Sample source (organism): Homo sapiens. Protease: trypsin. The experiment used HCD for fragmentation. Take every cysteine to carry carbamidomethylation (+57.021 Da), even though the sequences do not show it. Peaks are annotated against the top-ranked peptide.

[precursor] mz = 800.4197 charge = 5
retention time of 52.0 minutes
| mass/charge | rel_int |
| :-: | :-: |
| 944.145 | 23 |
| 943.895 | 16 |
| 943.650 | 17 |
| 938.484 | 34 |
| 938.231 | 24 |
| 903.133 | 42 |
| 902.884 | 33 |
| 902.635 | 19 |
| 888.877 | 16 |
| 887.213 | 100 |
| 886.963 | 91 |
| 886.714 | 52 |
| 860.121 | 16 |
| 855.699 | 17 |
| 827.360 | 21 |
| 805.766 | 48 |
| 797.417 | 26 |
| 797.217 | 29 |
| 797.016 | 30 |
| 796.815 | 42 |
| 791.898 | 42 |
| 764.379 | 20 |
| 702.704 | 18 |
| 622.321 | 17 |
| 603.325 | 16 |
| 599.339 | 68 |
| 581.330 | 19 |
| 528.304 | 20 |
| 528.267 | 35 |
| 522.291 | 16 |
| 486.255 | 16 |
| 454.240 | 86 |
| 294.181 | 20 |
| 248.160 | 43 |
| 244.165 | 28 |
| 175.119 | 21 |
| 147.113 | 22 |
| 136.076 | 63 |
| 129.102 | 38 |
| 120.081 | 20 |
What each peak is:
| m/z | ion |
|---|---|
| 147.11 | y1 +K |
| 248.16 | y2 +T |
| 805.77 | y21(3+) |
| 454.24 | b4 |
| 791.90 | b13(2+) |
| 528.27 | b13(3+) |
| 622.32 | b16(3+) +PGK |
| 702.70 | b18(3+) +LQ |
| 129.10 | y1-18 |
| 796.82 | prec-17(5+) |
| 764.38 | int. PRPEFH |
| 120.08 | F immonium |
| 797.02 | prec-17(5+)+i |
| 797.22 | prec-17(5+)+2i |
| 797.42 | prec-17(5+)+3i |
Proposed sequence: RAPEPRPEFHVHEPGKLQFEVQKVDRPVDTTETK as its M+1 isotope
Confidence in the match: 0.60
Also possible: another sequence or form (prob. 0.40)
Observed mass: 3997.062 Da (M+1 peak)